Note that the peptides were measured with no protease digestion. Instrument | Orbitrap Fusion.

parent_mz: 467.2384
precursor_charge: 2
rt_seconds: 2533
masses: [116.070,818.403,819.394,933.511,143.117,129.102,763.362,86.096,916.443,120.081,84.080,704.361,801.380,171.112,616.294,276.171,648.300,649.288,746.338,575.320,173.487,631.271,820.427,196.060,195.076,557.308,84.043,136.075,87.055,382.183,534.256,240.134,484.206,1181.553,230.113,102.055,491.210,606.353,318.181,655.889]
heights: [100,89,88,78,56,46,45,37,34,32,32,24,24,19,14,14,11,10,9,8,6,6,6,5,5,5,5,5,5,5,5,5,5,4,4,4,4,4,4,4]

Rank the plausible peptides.
GLFKEENP
Probability correct: 99%
Alternative assignments: none close

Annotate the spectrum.
imm E-H2O (84.043), imm K-NH3 (84.080), imm L/I (86.096), imm N (87.055), imm E (102.055), y1 (116.070), imm F (120.081), a2 (143.117), b2 (171.112), y2 (230.113), int FK (276.171), b3 (318.181), y6 2+ (382.183), int FKEE (534.256), b5-H2O (557.308), b5 (575.320), y5 (616.294), b6 (704.361), y6-NH3 (746.338), y6 (763.362), b7-NH3 (801.380), b7 (818.403)

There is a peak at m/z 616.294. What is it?
The signal at m/z 616.294 is annotated y5: the last 5 residues (KEENP), charge 1+.

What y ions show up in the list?
y1, y2, y5 and y6.